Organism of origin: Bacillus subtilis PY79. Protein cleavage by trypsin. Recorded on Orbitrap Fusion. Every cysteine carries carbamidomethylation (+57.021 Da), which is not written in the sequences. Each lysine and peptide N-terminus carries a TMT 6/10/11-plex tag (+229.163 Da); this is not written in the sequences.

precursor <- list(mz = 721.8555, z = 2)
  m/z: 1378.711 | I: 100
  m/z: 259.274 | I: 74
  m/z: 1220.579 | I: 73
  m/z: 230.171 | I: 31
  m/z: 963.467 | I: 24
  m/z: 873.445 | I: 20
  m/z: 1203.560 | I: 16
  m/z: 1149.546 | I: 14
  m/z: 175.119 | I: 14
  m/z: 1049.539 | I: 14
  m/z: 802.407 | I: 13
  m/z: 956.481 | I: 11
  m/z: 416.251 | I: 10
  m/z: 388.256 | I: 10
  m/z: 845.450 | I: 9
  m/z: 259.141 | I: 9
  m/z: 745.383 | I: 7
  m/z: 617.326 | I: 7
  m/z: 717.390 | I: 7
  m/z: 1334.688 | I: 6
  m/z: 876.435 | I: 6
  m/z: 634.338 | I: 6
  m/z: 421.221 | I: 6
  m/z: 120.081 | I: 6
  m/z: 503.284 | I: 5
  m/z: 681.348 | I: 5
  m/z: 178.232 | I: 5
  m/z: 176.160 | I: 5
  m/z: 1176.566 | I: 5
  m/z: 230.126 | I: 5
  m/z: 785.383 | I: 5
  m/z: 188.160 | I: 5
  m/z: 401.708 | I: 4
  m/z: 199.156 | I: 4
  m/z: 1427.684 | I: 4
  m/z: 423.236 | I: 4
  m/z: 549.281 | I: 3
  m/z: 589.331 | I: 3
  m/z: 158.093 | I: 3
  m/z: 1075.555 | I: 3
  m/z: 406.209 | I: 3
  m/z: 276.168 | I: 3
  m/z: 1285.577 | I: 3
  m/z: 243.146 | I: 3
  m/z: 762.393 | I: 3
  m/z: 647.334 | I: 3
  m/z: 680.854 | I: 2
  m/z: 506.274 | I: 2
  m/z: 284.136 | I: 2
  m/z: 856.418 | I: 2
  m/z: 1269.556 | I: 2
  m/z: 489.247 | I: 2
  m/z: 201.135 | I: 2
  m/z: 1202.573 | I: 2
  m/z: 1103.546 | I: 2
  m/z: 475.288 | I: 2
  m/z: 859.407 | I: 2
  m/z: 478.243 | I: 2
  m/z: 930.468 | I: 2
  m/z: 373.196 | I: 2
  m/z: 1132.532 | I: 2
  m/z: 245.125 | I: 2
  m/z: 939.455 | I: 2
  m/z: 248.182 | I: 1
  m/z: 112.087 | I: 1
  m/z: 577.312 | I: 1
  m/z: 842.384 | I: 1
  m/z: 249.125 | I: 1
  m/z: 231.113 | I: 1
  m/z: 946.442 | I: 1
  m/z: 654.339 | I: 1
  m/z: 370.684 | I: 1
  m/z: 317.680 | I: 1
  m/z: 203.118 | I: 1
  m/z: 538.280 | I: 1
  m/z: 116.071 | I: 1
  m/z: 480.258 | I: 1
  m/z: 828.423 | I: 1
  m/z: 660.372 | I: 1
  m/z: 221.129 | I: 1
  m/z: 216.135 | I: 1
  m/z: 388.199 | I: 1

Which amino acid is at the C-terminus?
Residue: arginine (R).

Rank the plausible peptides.
WSNQGAM[Oxidation]FTR [99%]

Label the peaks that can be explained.
112.087 → immonium R-NH3
120.081 → immonium F
158.093 → y1-NH3
175.119 → y1
230.171 → tag ion
259.141 → y2-NH3
276.168 → y2
388.256 → a1
406.209 → y3-NH3
416.251 → b1
423.236 → y3
475.288 → a2
503.284 → b2
506.274 → y4-CH4SO
577.312 → y5-CH4SO
589.331 → a3
617.326 → b3
717.390 → a4
745.383 → b4
762.393 → y7-CH4SO
785.383 → b5-NH3
802.407 → b5
845.450 → a6
856.418 → b6-NH3
873.445 → b6
876.435 → y8-CH4SO
956.481 → b7-CH4SO
963.467 → y9-CH4SO
1103.546 → b8-CH4SO
1149.546 → b8-H2O

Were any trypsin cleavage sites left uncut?
It has none.

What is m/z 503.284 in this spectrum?
The m/z 503.284 peak is b2, meaning the first 2 residues (WS), charge 1+.